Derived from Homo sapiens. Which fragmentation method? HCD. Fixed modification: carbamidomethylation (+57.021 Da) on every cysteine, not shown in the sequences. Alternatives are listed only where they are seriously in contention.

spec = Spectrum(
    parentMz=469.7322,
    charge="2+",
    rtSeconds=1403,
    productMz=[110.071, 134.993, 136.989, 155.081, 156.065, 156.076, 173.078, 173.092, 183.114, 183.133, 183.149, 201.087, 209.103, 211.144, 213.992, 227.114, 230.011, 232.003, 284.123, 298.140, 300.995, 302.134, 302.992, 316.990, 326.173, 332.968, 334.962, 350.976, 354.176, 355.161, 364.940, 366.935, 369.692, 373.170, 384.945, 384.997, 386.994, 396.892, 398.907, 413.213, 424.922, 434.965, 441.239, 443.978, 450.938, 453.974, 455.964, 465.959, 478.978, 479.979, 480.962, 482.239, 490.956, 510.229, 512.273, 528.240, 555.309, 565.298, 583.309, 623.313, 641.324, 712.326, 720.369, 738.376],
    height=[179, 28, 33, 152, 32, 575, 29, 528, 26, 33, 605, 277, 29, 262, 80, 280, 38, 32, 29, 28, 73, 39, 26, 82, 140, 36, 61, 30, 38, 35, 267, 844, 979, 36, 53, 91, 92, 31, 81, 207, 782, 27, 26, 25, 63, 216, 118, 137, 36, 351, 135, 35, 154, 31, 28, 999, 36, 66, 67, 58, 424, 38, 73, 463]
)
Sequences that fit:
1. AEPLN(deam)SVAH, secure, 99%
Chemical formula: C40H63N11O15; Explained intensity: 58%; Backbone bonds with an ion: 6 of 8; Protein match: U6 snRNA-associated Sm-like protein LSm8 (LSM8, O95777); Residues: 88-96; Organism: Homo sapiens; Order not shown by the fragments: A1-E2, S6-V7
Peak labels: 156.076 y1, 227.114 y2, 413.213 y4, 528.240 y5, 641.324 y6, 738.376 y7, 369.692 y7^2, 201.087 b2, 298.140 b3, 209.103 y2-H2O, 510.229 y5-H2O, 623.313 y6-H2O, 720.369 y7-H2O, 173.092 a2, 183.149 int. PL-CO, 211.144 int. PL, 284.123 int. N(deam)SV-H2O, 302.134 int. N(deam)SV, 326.173 int. PLN(deam), 373.170 int. N(deam)SVA, 512.273 int. PLN(deam)SV, 583.309 int. PLN(deam)SVA, 110.071 imm. H